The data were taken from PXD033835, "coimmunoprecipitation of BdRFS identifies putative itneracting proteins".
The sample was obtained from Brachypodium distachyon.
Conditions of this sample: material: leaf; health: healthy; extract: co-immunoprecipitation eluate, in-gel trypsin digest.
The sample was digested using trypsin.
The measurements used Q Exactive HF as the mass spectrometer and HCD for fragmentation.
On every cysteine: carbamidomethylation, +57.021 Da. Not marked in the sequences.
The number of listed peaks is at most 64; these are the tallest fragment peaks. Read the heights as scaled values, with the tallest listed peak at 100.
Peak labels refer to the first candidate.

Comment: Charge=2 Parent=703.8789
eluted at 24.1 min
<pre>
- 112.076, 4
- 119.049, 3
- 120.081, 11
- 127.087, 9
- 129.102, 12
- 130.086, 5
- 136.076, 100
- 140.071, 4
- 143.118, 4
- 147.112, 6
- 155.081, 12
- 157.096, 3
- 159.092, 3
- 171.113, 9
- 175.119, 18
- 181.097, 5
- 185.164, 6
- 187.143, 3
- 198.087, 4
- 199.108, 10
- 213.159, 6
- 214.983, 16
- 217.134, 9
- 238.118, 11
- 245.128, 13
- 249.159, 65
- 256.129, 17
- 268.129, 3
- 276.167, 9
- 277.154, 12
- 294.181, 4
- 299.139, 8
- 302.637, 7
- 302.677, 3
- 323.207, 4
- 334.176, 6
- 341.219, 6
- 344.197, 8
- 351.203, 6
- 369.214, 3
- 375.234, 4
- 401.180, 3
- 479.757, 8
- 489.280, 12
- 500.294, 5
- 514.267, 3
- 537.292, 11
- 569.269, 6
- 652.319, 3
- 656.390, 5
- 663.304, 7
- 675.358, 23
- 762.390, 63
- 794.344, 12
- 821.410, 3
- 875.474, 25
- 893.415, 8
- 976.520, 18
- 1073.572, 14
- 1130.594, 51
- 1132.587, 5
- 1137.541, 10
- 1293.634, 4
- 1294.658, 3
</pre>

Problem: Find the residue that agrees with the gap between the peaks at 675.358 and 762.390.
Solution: The step is 87.032; serine (S) has residue mass 87.032 and matches it.

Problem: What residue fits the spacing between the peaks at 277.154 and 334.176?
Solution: The difference is 57.022, which corresponds to glycine (G), residue mass 57.021.

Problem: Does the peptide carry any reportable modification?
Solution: No, none.

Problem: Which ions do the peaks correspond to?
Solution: 127.09 [int. GP-CO] | 136.08 [imm. Y] | 155.08 [int. GP] | 159.09 [imm. W] | 171.11 [int. PT-CO] | 175.12 [y1] | 181.10 [int. PT-H2O] | 199.11 [int. PT] | 238.12 [int. GPT-H2O] | 249.16 [a2] | 256.13 [int. GPT] | 276.17 [y2] | 277.15 [b2] | 334.18 [b3] | 369.21 [int. GPTL] | 375.23 [y3] | 479.76 [y8-H2O++] | 489.28 [y4] | 514.27 [b5-H2O] | 537.29 [y9++] | 675.36 [y5] | 762.39 [y6] | 875.47 [y7] | 976.52 [y8] | 1073.57 [y9] | 1130.59 [y10]

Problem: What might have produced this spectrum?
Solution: LYGPTLSWNVTR (99%)

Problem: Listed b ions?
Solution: b2 and b3.